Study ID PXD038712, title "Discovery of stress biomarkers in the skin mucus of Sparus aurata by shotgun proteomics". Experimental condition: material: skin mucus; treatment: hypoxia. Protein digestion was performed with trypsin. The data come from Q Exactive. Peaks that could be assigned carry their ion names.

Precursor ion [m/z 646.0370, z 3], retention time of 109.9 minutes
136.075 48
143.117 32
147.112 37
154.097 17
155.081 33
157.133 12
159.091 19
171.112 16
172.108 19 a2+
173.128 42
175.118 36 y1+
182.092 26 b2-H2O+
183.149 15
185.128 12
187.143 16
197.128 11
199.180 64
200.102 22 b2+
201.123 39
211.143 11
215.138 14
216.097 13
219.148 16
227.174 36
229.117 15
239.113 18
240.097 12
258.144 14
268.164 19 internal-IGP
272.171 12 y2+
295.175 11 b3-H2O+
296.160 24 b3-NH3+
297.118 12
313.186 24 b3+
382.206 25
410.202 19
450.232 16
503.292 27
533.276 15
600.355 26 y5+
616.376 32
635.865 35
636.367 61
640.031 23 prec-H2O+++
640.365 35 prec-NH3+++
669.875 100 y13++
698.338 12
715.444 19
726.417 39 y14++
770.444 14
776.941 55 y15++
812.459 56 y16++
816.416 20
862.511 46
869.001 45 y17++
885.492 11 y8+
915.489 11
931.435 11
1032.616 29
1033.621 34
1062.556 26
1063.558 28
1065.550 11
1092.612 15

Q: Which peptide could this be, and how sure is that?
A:
* QALATIGPISVGIDATRPR | 99%